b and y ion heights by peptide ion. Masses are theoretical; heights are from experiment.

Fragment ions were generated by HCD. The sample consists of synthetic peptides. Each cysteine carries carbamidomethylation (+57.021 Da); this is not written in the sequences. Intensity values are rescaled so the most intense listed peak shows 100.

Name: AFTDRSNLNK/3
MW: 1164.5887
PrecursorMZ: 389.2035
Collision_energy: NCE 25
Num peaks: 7
147.113 5 y1
219.113 6 b2
261.156 4 y2
366.212 4 y6²⁺
423.725 6 y7²⁺
474.249 100 y8²⁺
547.783 24 y9²⁺

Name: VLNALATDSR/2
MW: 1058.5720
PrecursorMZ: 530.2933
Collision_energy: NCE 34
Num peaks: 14
175.119 42 y1
213.160 46 b2
262.151 60 y2
327.203 31 b3
377.178 6 y3
398.240 19 b4
478.226 22 y4
480.759 2 y9²⁺
511.324 3 b5
549.263 89 y5
662.347 60 y6
733.384 44 y7
847.427 100 y8
960.511 11 y9

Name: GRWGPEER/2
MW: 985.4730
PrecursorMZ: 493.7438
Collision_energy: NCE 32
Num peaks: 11
175.119 68 y1
214.130 26 b2
304.162 100 y2
387.182 11 y6²⁺
400.209 5 b3
457.231 21 b4
530.257 21 y4
587.278 53 y5
683.326 100 b6
773.358 63 y6
812.369 37 b7

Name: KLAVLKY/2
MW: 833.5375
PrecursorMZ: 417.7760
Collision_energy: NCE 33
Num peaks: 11
182.081 91 y1
242.186 100 b2
310.176 83 y2
313.223 9 b3
412.292 35 b4
423.260 30 y3
522.329 13 y4
525.376 35 b5
593.366 43 y5
653.471 13 b6
706.450 22 y6